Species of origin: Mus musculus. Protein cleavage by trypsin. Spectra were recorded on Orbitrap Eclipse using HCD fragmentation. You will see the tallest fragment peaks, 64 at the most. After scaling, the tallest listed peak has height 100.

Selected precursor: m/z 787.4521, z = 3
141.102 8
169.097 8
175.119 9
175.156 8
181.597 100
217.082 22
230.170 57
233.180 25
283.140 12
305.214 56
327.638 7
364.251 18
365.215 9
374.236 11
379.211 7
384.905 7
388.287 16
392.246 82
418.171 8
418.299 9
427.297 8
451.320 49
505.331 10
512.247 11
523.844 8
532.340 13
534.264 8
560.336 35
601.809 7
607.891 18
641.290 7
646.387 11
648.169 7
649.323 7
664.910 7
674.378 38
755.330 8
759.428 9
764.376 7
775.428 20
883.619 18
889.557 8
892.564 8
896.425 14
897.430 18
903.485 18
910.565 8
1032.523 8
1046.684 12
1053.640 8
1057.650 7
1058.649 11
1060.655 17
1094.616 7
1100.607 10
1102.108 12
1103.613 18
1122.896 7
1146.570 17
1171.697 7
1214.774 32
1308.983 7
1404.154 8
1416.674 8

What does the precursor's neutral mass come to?
2359.334 Da, obtained as 3 × (m/z − 1.00728).

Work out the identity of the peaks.
283.140 int(PAN), 305.214 whole tag, 364.251 a1, 392.246 b1, 451.320 y1, 512.247 int(PANTQ), 523.844 y3++, 532.340 a3, 560.336 b3, 607.891 y5++, 641.290 int(PANTQE), 646.387 a4, 664.910 y6++, 674.378 b4, 775.428 b5, 883.619 y2, 903.485 b6, 1032.523 b7, 1046.684 y3, 1146.570 b8, 1214.774 y5

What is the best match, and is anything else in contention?
[TMTpro]-SPANTQENPAYK[TMTpro]K[TMTpro] 99%

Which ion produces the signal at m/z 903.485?
The m/z 903.485 peak is b6, meaning the first 6 residues (SPANTQ), charge 1+.

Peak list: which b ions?
b1, b3, b4, b5, b6, b7 and b8.

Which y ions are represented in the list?
y1, y2, y3, y5 and y6.